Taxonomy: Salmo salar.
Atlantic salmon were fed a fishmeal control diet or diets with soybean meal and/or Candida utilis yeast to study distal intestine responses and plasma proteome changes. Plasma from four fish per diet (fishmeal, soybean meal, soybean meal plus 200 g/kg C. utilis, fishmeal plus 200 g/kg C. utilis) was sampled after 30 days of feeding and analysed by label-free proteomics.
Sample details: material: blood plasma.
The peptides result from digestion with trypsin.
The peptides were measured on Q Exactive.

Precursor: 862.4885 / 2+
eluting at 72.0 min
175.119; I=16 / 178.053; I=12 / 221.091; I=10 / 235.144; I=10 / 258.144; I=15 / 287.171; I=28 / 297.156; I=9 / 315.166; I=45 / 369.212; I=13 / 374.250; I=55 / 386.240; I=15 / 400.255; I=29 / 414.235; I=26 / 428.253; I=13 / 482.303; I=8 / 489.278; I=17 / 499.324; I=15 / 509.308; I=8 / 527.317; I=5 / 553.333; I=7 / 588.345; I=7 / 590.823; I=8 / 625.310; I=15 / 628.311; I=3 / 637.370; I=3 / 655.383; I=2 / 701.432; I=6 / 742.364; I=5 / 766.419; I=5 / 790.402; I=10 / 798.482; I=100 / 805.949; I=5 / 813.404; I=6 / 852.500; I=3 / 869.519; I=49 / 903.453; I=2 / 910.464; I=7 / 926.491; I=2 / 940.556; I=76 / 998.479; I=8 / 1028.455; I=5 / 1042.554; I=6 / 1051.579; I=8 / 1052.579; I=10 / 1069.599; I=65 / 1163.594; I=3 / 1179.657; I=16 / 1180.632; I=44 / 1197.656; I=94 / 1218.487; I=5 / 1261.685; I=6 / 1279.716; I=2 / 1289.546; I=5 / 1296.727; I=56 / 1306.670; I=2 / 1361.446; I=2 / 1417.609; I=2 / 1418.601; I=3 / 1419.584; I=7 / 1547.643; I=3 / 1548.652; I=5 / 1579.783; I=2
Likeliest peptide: IGSGLVQEAAPLVDKAR - near certain
Calculated mass: 1722.9628 Da
Error: -0.2 ppm
Intensity explained: 80%
Cleavages seen: 14 of 16
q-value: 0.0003
Residues the ladder does not order: G2-S3, K15-A16
Annotated peaks: y1 +R 175.119 | y3 +KA 374.250 | y4 +D 489.278 | y5 +V 588.345 | y6 +L 701.432 | y7 +P 798.482 | y8 +A 869.519 | y9 +A 940.556 | y10 +E 1069.599 | y11 +Q 1197.656 | y12 +V 1296.727 | y16^2 805.949 | b3 +IGS 258.144 | b4 +G 315.166 | b5 +L 428.253 | b6 +V 527.317 | b7 +Q 655.383 | b10 +EAA 926.491 | y8-17 852.500 | y10-18 1051.579 | y10-17 1052.579 | y11-17 1180.632 | y11-17^2 590.823 | b4-18 297.156 | b6-18 509.308 | b7-18 637.370 | a4 287.171 | a5 400.255 | a6 499.324 | internal VDKA 414.235 | internal PLVDK 553.333